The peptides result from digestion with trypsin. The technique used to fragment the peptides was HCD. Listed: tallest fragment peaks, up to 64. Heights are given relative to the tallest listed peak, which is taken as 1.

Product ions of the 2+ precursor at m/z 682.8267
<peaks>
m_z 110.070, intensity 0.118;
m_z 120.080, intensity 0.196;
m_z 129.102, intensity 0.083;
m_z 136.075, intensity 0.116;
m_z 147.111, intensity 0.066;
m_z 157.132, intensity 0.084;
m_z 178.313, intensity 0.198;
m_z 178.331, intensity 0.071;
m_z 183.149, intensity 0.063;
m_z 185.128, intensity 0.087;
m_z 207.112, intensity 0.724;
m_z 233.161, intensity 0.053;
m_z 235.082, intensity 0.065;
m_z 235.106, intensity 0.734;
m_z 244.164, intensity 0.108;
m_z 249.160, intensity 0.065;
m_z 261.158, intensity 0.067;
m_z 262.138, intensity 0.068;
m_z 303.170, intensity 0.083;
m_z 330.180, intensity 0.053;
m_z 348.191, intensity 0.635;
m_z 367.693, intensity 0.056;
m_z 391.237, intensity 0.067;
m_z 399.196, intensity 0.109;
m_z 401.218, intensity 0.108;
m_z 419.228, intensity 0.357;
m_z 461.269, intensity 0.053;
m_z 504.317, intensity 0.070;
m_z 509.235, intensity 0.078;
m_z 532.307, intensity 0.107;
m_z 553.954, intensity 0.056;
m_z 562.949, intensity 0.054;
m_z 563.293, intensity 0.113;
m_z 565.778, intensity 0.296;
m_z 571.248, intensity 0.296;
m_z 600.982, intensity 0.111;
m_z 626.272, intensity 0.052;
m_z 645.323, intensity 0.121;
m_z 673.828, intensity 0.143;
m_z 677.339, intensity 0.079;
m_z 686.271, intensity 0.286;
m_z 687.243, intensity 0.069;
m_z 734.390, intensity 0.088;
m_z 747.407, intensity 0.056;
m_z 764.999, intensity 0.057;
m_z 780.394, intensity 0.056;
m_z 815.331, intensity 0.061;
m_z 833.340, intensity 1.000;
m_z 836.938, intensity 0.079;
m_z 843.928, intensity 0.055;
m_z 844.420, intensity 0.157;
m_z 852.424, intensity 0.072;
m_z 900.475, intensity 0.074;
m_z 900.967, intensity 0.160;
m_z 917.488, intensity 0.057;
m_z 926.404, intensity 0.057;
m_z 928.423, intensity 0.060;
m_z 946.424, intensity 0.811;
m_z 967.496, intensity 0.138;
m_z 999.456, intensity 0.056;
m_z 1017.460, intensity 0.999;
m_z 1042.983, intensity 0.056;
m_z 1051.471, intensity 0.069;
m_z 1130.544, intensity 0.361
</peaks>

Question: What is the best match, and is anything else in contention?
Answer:
1) SFLALFDGDHDK (near certain, 99%)

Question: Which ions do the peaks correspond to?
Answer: 147.111 (y1), 262.138 (y2), 399.196 (y3), 571.248 (y5), 686.271 (y6), 833.340 (y7), 946.424 (y8), 1017.460 (y9), 509.235 (y9^2), 1130.544 (y10), 565.778 (y10^2), 235.106 (b2), 348.191 (b3), 419.228 (b4), 532.307 (b5), 129.102 (y1-18), 815.331 (y7-18), 928.423 (y8-18), 999.456 (y9-18), 330.180 (b3-18), 401.218 (b4-18), 207.112 (a2), 504.317 (a5), 673.828 (precursor-18^2), 157.132 (int(LA-28)), 185.128 (int(LA)), 261.158 (int(FL)), 110.070 (Imm-H), 120.080 (Imm-F)